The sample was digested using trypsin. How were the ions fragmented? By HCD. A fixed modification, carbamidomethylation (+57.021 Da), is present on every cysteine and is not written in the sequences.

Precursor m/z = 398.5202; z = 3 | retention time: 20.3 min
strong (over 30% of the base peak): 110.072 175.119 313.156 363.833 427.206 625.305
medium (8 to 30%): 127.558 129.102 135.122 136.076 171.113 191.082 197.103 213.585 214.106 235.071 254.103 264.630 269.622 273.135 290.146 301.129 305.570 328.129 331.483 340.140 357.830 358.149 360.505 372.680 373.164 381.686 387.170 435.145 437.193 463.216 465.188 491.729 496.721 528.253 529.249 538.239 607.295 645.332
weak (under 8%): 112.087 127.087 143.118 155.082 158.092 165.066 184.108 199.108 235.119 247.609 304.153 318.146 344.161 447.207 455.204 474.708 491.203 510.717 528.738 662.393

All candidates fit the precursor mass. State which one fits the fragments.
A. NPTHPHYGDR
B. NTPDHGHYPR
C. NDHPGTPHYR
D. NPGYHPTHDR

(D)

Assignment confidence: 99%
Peak labels: {"110.072": "imm H", "112.087": "imm R-NH3", "127.087": "internal PG-CO", "136.076": "imm Y", "155.082": "internal PG", "158.092": "y1-NH3", "171.113": "internal PT-CO", "175.119": "y1", "184.108": "a2", "199.108": "internal PT", "214.106": "y3++", "235.119": "internal HP", "264.630": "y4++", "273.135": "internal YH-CO", "290.146": "y2", "301.129": "internal YH", "304.153": "y5-H2O++", "313.156": "y5++", "318.146": "internal PGY", "358.149": "internal GYH", "360.505": "y9+++", "372.680": "y6-H2O++", "381.686": "y6++", "427.206": "y3", "455.204": "internal PGYH", "463.216": "y7++", "491.729": "y8++", "528.253": "y4", "607.295": "y5-H2O", "625.305": "y5"}